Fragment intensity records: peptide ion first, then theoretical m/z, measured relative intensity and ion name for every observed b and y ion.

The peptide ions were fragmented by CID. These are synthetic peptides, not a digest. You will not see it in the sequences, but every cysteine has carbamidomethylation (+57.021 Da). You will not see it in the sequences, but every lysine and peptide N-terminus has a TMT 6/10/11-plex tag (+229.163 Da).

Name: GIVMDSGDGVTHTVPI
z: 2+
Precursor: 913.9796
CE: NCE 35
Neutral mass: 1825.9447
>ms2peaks
mz = 799.906, rel = 100, annotation = b14²⁺;
mz = 750.372, rel = 74, annotation = b13²⁺;
mz = 699.848, rel = 23, annotation = b12²⁺;
mz = 745.412, rel = 15, annotation = b5;
mz = 1004.492, rel = 15, annotation = b8;
mz = 848.432, rel = 13, annotation = b15²⁺;
mz = 1160.582, rel = 10, annotation = b10;
mz = 1261.630, rel = 8, annotation = b11;
mz = 1082.548, rel = 5, annotation = y11;
mz = 823.467, rel = 3, annotation = y8;
mz = 832.444, rel = 3, annotation = b6;
mz = 889.465, rel = 3, annotation = b7;
mz = 1598.805, rel = 3, annotation = b14

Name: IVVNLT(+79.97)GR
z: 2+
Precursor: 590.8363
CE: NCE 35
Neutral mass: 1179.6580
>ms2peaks
mz = 541.391, rel = 100, annotation = b3;
mz = 232.140, rel = 68, annotation = y2;
mz = 343.254, rel = 20, annotation = b1;
mz = 838.418, rel = 12, annotation = y7;
mz = 768.518, rel = 11, annotation = b5;
mz = 442.323, rel = 9, annotation = b2;
mz = 655.434, rel = 9, annotation = b4;
mz = 526.238, rel = 6, annotation = y4;
mz = 1006.554, rel = 6, annotation = b7;
mz = 739.350, rel = 5, annotation = y6;
mz = 175.119, rel = 4, annotation = y1;
mz = 640.281, rel = 4, annotation = y5;
mz = 949.532, rel = 2, annotation = b6

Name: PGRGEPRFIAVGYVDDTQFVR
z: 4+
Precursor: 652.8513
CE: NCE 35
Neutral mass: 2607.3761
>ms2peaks
mz = 576.996, rel = 100, annotation = b14³⁺;
mz = 815.417, rel = 72, annotation = y14²⁺;
mz = 615.339, rel = 52, annotation = b15³⁺;
mz = 733.925, rel = 51, annotation = b12²⁺;
mz = 880.416, rel = 50, annotation = y7;
mz = 490.285, rel = 42, annotation = b7²⁺;
mz = 812.095, rel = 41, annotation = b20³⁺;
mz = 730.050, rel = 27, annotation = b18³⁺;
mz = 470.612, rel = 22, annotation = b11³⁺;
mz = 779.073, rel = 21, annotation = b19³⁺;
mz = 687.364, rel = 17, annotation = b17³⁺;
mz = 705.414, rel = 15, annotation = b11²⁺;
mz = 864.991, rel = 15, annotation = b14²⁺;
mz = 979.563, rel = 15, annotation = b7;
mz = 437.589, rel = 14, annotation = b10³⁺;
mz = 765.389, rel = 13, annotation = y6;
mz = 980.018, rel = 9, annotation = b16²⁺;
mz = 421.256, rel = 8, annotation = y3;
mz = 549.314, rel = 8, annotation = y4;
mz = 620.362, rel = 6, annotation = b9²⁺;
mz = 655.880, rel = 6, annotation = b10²⁺;
mz = 571.777, rel = 5, annotation = y9²⁺;
mz = 1199.569, rel = 5, annotation = y10;
mz = 563.820, rel = 3, annotation = b8²⁺;
mz = 600.288, rel = 3, annotation = y10²⁺;
mz = 1142.548, rel = 3, annotation = y9;
mz = 274.187, rel = 2, annotation = y2;
mz = 413.910, rel = 2, annotation = b9³⁺;
mz = 922.504, rel = 2, annotation = b15²⁺;
mz = 275.161, rel = 1, annotation = y4²⁺;
mz = 376.215, rel = 1, annotation = b8³⁺;
mz = 440.712, rel = 1, annotation = y7²⁺;
mz = 597.367, rel = 1, annotation = b4;
mz = 628.332, rel = 1, annotation = y16³⁺;
mz = 671.346, rel = 1, annotation = y17³⁺;
mz = 685.341, rel = 1, annotation = y12²⁺;
mz = 726.410, rel = 1, annotation = b5;
mz = 741.883, rel = 1, annotation = y13²⁺;
mz = 1094.571, rel = 1, annotation = b18²⁺;
mz = 1168.105, rel = 1, annotation = b19²⁺

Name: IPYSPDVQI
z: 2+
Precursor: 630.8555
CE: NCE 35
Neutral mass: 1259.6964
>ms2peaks
mz = 1001.551, rel = 100, annotation = b7;
mz = 690.402, rel = 62, annotation = b4;
mz = 603.370, rel = 48, annotation = b3;
mz = 343.254, rel = 33, annotation = b1;
mz = 260.160, rel = 29, annotation = y2;
mz = 571.309, rel = 28, annotation = y5;
mz = 918.457, rel = 28, annotation = y8;
mz = 902.482, rel = 22, annotation = b6;
mz = 440.307, rel = 21, annotation = b2;
mz = 658.341, rel = 12, annotation = y6;
mz = 787.455, rel = 7, annotation = b5;
mz = 359.229, rel = 3, annotation = y3;
mz = 474.256, rel = 3, annotation = y4;
mz = 1129.609, rel = 3, annotation = b8

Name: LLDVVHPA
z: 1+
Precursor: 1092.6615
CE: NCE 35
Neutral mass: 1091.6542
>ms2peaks
mz = 906.561, rel = 100, annotation = b6;
mz = 769.502, rel = 63, annotation = b5;
mz = 670.434, rel = 23, annotation = b4;
mz = 571.365, rel = 22, annotation = b3;
mz = 1003.614, rel = 4, annotation = b7;
mz = 456.338, rel = 2, annotation = b2;
mz = 750.414, rel = 2, annotation = y7;
mz = 343.254, rel = 1, annotation = b1;
mz = 637.330, rel = 1, annotation = y6

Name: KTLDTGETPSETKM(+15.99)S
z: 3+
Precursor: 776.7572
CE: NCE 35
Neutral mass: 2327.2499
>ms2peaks
mz = 458.797, rel = 100, annotation = b4²⁺;
mz = 602.353, rel = 83, annotation = b7²⁺;
mz = 652.877, rel = 83, annotation = b8²⁺;
mz = 1024.518, rel = 56, annotation = y7;
mz = 512.763, rel = 28, annotation = y7²⁺;
mz = 744.919, rel = 28, annotation = b10²⁺;
mz = 1304.746, rel = 22, annotation = b8;
mz = 711.391, rel = 17, annotation = y4;
mz = 809.440, rel = 17, annotation = b11²⁺;
mz = 1412.678, rel = 17, annotation = y11;
mz = 537.832, rel = 11, annotation = b6²⁺;
mz = 1125.566, rel = 11, annotation = y8;
mz = 1203.698, rel = 11, annotation = b7;
mz = 509.321, rel = 6, annotation = b5²⁺;
mz = 563.287, rel = 6, annotation = y8²⁺;
mz = 610.343, rel = 6, annotation = y3;
mz = 701.403, rel = 6, annotation = b9²⁺;
mz = 706.842, rel = 6, annotation = y11²⁺;
mz = 840.433, rel = 6, annotation = y5;
mz = 859.964, rel = 6, annotation = b12²⁺;
mz = 916.587, rel = 6, annotation = b4;
mz = 927.465, rel = 6, annotation = y6;
mz = 1017.634, rel = 6, annotation = b5

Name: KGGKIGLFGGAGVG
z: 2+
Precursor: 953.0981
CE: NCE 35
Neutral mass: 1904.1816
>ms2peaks
mz = 866.048, rel = 100, annotation = b12²⁺;
mz = 915.582, rel = 64, annotation = b13²⁺;
mz = 802.019, rel = 59, annotation = b10²⁺;
mz = 837.537, rel = 54, annotation = b11²⁺;
mz = 744.997, rel = 50, annotation = b8²⁺;
mz = 773.508, rel = 32, annotation = b9²⁺;
mz = 671.463, rel = 28, annotation = b7²⁺;
mz = 587.428, rel = 15, annotation = b1;
mz = 1318.768, rel = 15, annotation = y13;
mz = 1058.729, rel = 12, annotation = b4;
mz = 1171.813, rel = 11, annotation = b5;
mz = 1341.918, rel = 7, annotation = b7;
mz = 644.450, rel = 4, annotation = b2;
mz = 1228.834, rel = 4, annotation = b6;
mz = 1261.747, rel = 4, annotation = y12;
mz = 1488.987, rel = 4, annotation = b8;
mz = 701.471, rel = 3, annotation = b3;
mz = 1731.088, rel = 3, annotation = b12;
mz = 734.383, rel = 2, annotation = y9;
mz = 847.467, rel = 2, annotation = y10;
mz = 1204.725, rel = 2, annotation = y11;
mz = 1674.067, rel = 2, annotation = b11;
mz = 564.278, rel = 1, annotation = y7;
mz = 677.362, rel = 1, annotation = y8;
mz = 1546.008, rel = 1, annotation = b9

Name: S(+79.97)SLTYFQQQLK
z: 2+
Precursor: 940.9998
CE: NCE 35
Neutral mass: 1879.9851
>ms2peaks
mz = 1020.604, rel = 100, annotation = y6;
mz = 376.276, rel = 88, annotation = y1;
mz = 873.536, rel = 88, annotation = y5;
mz = 1183.667, rel = 82, annotation = y7;
mz = 489.360, rel = 76, annotation = y2;
mz = 745.477, rel = 62, annotation = y4;
mz = 1284.715, rel = 59, annotation = y8;
mz = 1484.831, rel = 53, annotation = y10;
mz = 617.418, rel = 32, annotation = y3;
mz = 1008.464, rel = 29, annotation = b6;
mz = 1136.523, rel = 29, annotation = b7;
mz = 1505.724, rel = 29, annotation = b10;
mz = 397.169, rel = 24, annotation = b1;
mz = 861.396, rel = 24, annotation = b5;
mz = 1397.799, rel = 24, annotation = y9;
mz = 510.806, rel = 15, annotation = y6²⁺;
mz = 1264.581, rel = 15, annotation = b8;
mz = 597.285, rel = 12, annotation = b3;
mz = 1392.640, rel = 12, annotation = b9;
mz = 698.332, rel = 9, annotation = b4;
mz = 699.403, rel = 9, annotation = y9²⁺

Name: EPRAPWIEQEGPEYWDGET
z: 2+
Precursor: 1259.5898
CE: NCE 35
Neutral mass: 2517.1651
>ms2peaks
mz = 1107.029, rel = 100, annotation = b16²⁺;
mz = 1200.061, rel = 25, annotation = b18²⁺;
mz = 1208.662, rel = 17, annotation = b8;
mz = 1465.764, rel = 13, annotation = b10;
mz = 956.476, rel = 12, annotation = b14²⁺;
mz = 1079.620, rel = 12, annotation = b7;
mz = 874.944, rel = 9, annotation = b13²⁺;
mz = 1049.515, rel = 9, annotation = b15²⁺;
mz = 1080.487, rel = 8, annotation = y18²⁺;
mz = 1135.539, rel = 5, annotation = b17²⁺;
mz = 761.896, rel = 4, annotation = b11²⁺;
mz = 1053.416, rel = 4, annotation = y9;
mz = 1522.785, rel = 4, annotation = b11;
mz = 733.385, rel = 3, annotation = b10²⁺;
mz = 966.536, rel = 3, annotation = b6;
mz = 1336.721, rel = 3, annotation = b9;
mz = 1748.880, rel = 3, annotation = b13;
mz = 359.213, rel = 2, annotation = b1;
mz = 683.404, rel = 2, annotation = b4;
mz = 996.395, rel = 2, annotation = y8;
mz = 1911.944, rel = 2, annotation = b14;
mz = 612.367, rel = 1, annotation = b3;
mz = 770.299, rel = 1, annotation = y6;
mz = 810.423, rel = 1, annotation = b12²⁺;
mz = 1031.961, rel = 1, annotation = y17²⁺;
mz = 1182.459, rel = 1, annotation = y10;
mz = 1310.517, rel = 1, annotation = y11;
mz = 1835.776, rel = 1, annotation = y15

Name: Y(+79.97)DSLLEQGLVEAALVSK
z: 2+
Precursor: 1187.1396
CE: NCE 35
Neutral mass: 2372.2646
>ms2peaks
mz = 1158.729, rel = 100, annotation = y9;
mz = 376.276, rel = 63, annotation = y1;
mz = 1030.470, rel = 48, annotation = b6;
mz = 946.577, rel = 45, annotation = y7;
mz = 588.227, rel = 44, annotation = b2;
mz = 817.534, rel = 35, annotation = y6;
mz = 1699.020, rel = 35, annotation = y14;
mz = 1045.646, rel = 32, annotation = y8;
mz = 1328.634, rel = 32, annotation = b9;
mz = 1343.810, rel = 32, annotation = y11;
mz = 1215.550, rel = 31, annotation = b8;
mz = 1427.702, rel = 29, annotation = b10;
mz = 901.427, rel = 28, annotation = b5;
mz = 675.460, rel = 24, annotation = y4;
mz = 1786.052, rel = 24, annotation = y15;
mz = 893.530, rel = 22, annotation = y15²⁺;
mz = 463.308, rel = 21, annotation = y2;
mz = 562.376, rel = 17, annotation = y3;
mz = 788.343, rel = 16, annotation = b4;
mz = 473.200, rel = 15, annotation = b1;
mz = 1998.003, rel = 15, annotation = b16;
mz = 1472.852, rel = 14, annotation = y12;
mz = 1556.745, rel = 14, annotation = b11;
mz = 746.497, rel = 13, annotation = y5;
mz = 1585.936, rel = 12, annotation = y13;
mz = 1910.971, rel = 11, annotation = b15;
mz = 1627.782, rel = 9, annotation = b12;
mz = 793.472, rel = 8, annotation = y13²⁺;
mz = 1811.903, rel = 7, annotation = b14;
mz = 1901.079, rel = 5, annotation = y16;
mz = 523.326, rel = 4, annotation = y8²⁺;
mz = 736.930, rel = 4, annotation = y12²⁺;
mz = 951.043, rel = 4, annotation = y16²⁺;
mz = 672.408, rel = 2, annotation = y11²⁺

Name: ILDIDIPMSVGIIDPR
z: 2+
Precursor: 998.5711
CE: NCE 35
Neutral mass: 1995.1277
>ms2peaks
mz = 1724.971, rel = 100, annotation = b14;
mz = 799.476, rel = 37, annotation = b5;
mz = 912.560, rel = 31, annotation = b6;
mz = 1197.666, rel = 23, annotation = y11;
mz = 571.365, rel = 21, annotation = b3;
mz = 1425.777, rel = 17, annotation = y13;
mz = 1084.582, rel = 16, annotation = y10;
mz = 684.449, rel = 6, annotation = b4;
mz = 343.254, rel = 5, annotation = b1;
mz = 1326.754, rel = 5, annotation = b10;
mz = 1312.693, rel = 4, annotation = y12;
mz = 1540.804, rel = 4, annotation = y14;
mz = 1609.944, rel = 4, annotation = b13;
mz = 456.338, rel = 3, annotation = b2;
mz = 1383.776, rel = 3, annotation = b11;
mz = 1496.860, rel = 3, annotation = b12;
mz = 1653.888, rel = 3, annotation = y15;
mz = 670.388, rel = 2, annotation = y6;
mz = 713.392, rel = 2, annotation = y13²⁺;
mz = 856.489, rel = 2, annotation = y8;
mz = 987.529, rel = 2, annotation = y9;
mz = 1140.654, rel = 2, annotation = b8;
mz = 599.337, rel = 1, annotation = y11²⁺;
mz = 769.457, rel = 1, annotation = y7;
mz = 770.906, rel = 1, annotation = y14²⁺;
mz = 1009.613, rel = 1, annotation = b7;
mz = 1227.686, rel = 1, annotation = b9